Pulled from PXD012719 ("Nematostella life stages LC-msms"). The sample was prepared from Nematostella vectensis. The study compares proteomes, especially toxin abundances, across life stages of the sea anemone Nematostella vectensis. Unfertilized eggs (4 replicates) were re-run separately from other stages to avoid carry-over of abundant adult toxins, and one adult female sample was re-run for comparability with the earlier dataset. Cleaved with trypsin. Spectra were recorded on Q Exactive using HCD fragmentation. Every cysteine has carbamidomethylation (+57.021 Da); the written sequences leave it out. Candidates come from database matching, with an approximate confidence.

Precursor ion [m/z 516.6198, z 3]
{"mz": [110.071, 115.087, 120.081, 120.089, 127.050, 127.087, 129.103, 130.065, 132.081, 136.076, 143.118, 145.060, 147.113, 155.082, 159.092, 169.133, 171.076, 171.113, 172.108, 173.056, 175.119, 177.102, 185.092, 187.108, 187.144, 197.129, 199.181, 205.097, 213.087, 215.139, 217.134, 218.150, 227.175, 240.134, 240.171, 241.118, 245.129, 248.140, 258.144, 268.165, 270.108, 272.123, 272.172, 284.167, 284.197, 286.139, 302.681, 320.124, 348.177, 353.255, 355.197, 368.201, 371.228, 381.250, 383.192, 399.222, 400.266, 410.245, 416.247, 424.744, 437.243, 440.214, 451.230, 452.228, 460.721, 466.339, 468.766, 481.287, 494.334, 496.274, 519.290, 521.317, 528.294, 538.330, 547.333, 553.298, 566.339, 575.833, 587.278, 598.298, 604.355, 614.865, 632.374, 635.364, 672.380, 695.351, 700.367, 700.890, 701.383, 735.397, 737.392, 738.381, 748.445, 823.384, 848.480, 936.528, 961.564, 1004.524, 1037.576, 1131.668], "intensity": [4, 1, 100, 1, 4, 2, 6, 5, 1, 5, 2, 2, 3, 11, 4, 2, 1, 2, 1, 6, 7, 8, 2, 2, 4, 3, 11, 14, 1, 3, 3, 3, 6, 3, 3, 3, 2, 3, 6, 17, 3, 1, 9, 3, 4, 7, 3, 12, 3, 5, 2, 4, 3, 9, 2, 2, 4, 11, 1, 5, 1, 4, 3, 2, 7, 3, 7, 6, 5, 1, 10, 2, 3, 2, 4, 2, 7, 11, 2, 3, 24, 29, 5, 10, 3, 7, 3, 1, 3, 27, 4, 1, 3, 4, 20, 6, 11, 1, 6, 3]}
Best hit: FGDPGLLLMGFKPR - 99%
PTMs: none
Precursor mass error: +2.9 ppm
Intensity explained: 65%
Bonds covered: 12 of 13
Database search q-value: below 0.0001
Protein: DNA helicase (NEMVEDRAFT_v1g238226, A7RH48)
Organism: Nematostella vectensis
Observed mass: 1546.838 Da
Order not shown by the fragments: G5-L6
Annotated peaks:
m/z 175.119: y1
m/z 272.172: y2
m/z 400.266: y3
m/z 547.333: y4
m/z 604.355: y5
m/z 302.681: y5(2+)
m/z 735.397: y6
m/z 368.201: y6(2+)
m/z 848.480: y7
m/z 424.744: y7(2+)
m/z 961.564: y8
m/z 481.287: y8(2+)
m/z 1131.668: y10
m/z 566.339: y10(2+)
m/z 614.865: y11(2+)
m/z 410.245: y11(3+)
m/z 672.380: y12(2+)
m/z 700.890: y13(2+)
m/z 205.097: b2
m/z 320.124: b3
m/z 587.278: b6
m/z 700.367: b7
m/z 177.102: a2
m/z 127.087: int(PG-CO)
m/z 143.118: int(GL-CO)
m/z 145.060: int(GD-CO)
m/z 155.082: int(PG)
m/z 171.113: int(GL)
m/z 173.056: int(GD)
m/z 185.092: int(DP-CO)
m/z 199.181: int(LL-CO)
m/z 213.087: int(DP)
m/z 227.175: int(LL)
m/z 245.129: int(LM)
m/z 268.165: int(PGL)
m/z 270.108: int(GDP)
m/z 284.197: int(GLL)
m/z 381.250: int(PGLL)
m/z 383.192: int(DPGL)
m/z 494.334: int(PGLLL)
m/z 120.081: imm(F)